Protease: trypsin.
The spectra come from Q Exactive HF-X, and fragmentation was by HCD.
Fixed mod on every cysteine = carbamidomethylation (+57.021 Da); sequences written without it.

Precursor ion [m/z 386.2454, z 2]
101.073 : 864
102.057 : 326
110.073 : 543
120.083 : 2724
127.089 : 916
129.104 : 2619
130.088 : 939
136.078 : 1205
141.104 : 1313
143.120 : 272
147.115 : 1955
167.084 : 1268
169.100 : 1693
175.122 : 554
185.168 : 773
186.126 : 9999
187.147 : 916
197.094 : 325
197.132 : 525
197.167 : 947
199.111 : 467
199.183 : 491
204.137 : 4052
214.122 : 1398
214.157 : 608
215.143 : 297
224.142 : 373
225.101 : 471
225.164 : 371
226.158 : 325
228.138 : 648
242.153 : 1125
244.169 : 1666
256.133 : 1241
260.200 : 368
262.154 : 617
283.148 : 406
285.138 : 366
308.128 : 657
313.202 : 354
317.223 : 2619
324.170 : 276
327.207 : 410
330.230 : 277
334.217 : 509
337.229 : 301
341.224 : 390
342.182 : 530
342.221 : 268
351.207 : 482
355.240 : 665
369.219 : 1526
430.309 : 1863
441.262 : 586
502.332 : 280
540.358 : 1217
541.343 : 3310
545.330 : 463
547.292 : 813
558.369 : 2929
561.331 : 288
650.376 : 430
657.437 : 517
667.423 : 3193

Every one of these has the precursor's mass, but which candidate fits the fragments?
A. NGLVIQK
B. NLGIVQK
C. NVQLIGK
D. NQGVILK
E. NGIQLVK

Answer: C

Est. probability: 99%
Peak labels:
y1	147.115
y2	204.137
y3	317.223
y4	430.309
y5	558.369
y6	657.437
b2	214.122
b3	342.182
y1-H2O	129.104
y1-NH3	130.088
y5-NH3	541.343
b2-NH3	197.094
b3-H2O	324.170
a2	186.126
internal QL-CO	214.157
internal VQ	228.138
internal QL	242.153
internal VQL	341.224
internal QLI	355.240
imm. Q	101.073